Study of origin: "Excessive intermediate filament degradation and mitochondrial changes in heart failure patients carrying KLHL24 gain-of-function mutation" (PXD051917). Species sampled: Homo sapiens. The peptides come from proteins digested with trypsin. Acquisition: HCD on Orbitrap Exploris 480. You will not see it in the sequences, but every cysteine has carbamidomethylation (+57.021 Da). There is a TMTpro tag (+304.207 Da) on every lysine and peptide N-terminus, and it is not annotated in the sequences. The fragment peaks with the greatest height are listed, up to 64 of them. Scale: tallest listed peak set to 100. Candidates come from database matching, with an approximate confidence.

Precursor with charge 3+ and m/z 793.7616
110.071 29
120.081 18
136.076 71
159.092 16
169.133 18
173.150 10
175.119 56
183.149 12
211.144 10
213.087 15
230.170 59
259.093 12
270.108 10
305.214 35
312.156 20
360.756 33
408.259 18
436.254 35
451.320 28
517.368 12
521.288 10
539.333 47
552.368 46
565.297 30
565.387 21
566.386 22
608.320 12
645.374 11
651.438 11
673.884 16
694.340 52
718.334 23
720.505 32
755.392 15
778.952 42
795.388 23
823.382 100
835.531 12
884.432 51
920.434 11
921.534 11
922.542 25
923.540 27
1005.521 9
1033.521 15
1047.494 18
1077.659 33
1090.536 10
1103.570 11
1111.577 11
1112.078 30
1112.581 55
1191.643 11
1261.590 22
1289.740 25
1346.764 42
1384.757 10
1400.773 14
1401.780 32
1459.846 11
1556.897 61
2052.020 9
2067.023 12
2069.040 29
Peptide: MEEEPLGPDLEDLKR
Reliability: 99%
Formula: C91[13C]14H173N21[15N]4O34S | Monoisotopic mass: 2378.2649 Da | Matched intensity: 50% | Bonds covered: 11 of 14 | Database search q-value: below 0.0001 | Protein: Dystrophin (DMD, P11532) | Protein's organism: Homo sapiens | Observed mass: 2378.263 Da
Marked peaks:
110.071 29 unknown
120.081 18 unknown
136.076 71 unknown
159.092 16 unknown
169.133 18 unknown
173.150 10 unknown
175.119 56 y1
183.149 12 int(PL-28)
211.144 10 int(PL)
213.087 15 int(PD)
230.170 59 unknown
259.093 12 int(EE)
270.108 10 int(GPD)
305.214 35 whole tag
312.156 20 unknown
360.756 33 y3^2
408.259 18 a1
436.254 35 b1
451.320 28 unknown
517.368 12 unknown
521.288 10 unknown
539.333 47 y6^2
552.368 46 unknown
565.297 30 b2
565.387 21 unknown
566.386 22 unknown
608.320 12 unknown
645.374 11 y8^2
651.438 11 unknown
673.884 16 y9^2
694.340 52 b3
718.334 23 unknown
720.505 32 y3
755.392 15 unknown
778.952 42 y11^2
795.388 23 a4
823.382 100 b4
835.531 12 y4
884.432 51 unknown
920.434 11 b5
921.534 11 unknown
922.542 25 unknown
923.540 27 unknown
1005.521 9 a6
1033.521 15 b6
1047.494 18 unknown
1077.659 33 y6
1090.536 10 b7
1103.570 11 unknown
1111.577 11 unknown
1112.078 30 unknown
1112.581 55 unknown
1191.643 11 unknown
1261.590 22 unknown
1289.740 25 y8
1346.764 42 y9
1384.757 10 unknown
1400.773 14 unknown
1401.780 32 unknown
1459.846 11 y10
1556.897 61 y11
2052.020 9 unknown
2067.023 12 unknown
2069.040 29 unknown
Probably mixed in: TDSFEYVDPVDGTVTK (3+, m/z 794.42): 451.320: y1; 521.288: b2; 552.368: y2; 608.320: b3; 651.438: y3; 755.392: b4; 884.432: b5; 1047.494: b6; 1261.590: b8